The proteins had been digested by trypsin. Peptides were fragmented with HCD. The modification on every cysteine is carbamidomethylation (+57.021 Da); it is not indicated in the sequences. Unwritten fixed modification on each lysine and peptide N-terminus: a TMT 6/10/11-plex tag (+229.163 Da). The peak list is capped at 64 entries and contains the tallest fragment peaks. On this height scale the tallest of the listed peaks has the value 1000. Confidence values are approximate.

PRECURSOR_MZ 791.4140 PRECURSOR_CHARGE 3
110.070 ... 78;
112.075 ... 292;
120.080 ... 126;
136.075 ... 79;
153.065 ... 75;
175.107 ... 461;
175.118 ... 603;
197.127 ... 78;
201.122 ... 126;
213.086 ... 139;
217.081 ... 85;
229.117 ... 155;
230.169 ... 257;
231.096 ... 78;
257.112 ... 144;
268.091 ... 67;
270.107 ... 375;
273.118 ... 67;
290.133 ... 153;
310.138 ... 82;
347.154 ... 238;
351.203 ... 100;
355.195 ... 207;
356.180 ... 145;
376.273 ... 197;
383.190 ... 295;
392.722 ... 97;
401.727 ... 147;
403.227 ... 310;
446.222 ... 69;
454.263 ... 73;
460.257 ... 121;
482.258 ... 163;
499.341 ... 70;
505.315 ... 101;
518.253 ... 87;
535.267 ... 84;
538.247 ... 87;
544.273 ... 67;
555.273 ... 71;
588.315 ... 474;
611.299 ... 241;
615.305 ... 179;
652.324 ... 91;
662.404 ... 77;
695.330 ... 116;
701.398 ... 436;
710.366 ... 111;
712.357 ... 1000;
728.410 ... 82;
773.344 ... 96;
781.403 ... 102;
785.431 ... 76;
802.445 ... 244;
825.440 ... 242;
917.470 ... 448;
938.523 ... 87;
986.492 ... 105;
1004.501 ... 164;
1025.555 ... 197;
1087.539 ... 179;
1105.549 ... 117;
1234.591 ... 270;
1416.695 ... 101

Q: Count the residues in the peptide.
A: The peptide is 19 residues long.

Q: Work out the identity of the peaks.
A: y1 (175.118); internal-IS (201.122); internal-PD (213.086); internal-TD (217.081); internal-DI (229.117); whole tag (230.169); internal-TE (231.096); y2-NH3 (273.118); internal-PPD (310.138); y3 (403.227); b2 (460.257); y4 (518.253); internal-PPDID (538.247); b3 (588.315); y5 (615.305); y6-NH3 (695.330); b4 (701.398); y6 (712.357); b5 (802.445); y7 (825.440); b6 (917.470); y8 (938.523); b7-H2O (986.492); b7 (1004.501); y9 (1025.555); b8-H2O (1087.539); b8 (1105.549); b9 (1234.591); b11-H2O (1416.695)

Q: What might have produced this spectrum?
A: TEQLTDSTEISLLPPDIDR (very high)